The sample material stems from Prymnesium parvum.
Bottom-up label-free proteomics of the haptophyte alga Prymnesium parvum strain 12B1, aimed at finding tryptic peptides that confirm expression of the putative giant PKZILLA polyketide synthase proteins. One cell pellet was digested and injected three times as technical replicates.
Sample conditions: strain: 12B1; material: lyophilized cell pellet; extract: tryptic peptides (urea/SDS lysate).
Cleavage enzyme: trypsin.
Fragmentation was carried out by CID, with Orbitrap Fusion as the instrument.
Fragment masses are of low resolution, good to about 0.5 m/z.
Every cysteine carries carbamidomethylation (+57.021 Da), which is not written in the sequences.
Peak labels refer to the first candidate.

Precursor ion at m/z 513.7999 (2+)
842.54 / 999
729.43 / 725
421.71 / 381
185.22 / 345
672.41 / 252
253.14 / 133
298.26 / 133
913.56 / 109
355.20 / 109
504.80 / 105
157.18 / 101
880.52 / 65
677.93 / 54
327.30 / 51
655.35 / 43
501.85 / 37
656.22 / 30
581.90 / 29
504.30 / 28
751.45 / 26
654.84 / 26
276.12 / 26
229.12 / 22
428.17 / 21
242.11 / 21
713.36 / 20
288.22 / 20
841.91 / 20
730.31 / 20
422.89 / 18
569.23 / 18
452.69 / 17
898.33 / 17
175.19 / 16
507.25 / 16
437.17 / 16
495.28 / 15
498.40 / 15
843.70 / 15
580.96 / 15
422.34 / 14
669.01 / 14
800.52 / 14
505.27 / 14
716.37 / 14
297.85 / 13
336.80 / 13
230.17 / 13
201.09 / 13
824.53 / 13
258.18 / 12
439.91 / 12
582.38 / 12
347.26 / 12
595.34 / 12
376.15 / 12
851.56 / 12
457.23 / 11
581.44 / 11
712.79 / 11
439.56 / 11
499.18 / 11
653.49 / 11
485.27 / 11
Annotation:
276.12  y2
288.22  y4(2+)
672.41  y5
729.43  y6
842.54  y7
421.71  y7(2+)
913.56  y8
185.22  b2
298.26  b3
355.20  b4
751.45  b7
880.52  b8
655.35  y5-NH3
157.18  a2
327.30  a4
504.80  prec-H2O(2+)
730.31  y6 isotope
843.70  y7 isotope
Likeliest peptide: IAIGPWIEK
Match probability: 99%
Next best: -
Calculated monoisotopic mass: 1025.5910 Da | Organism: Prymnesium parvum | Residues the ladder does not order: W6-I7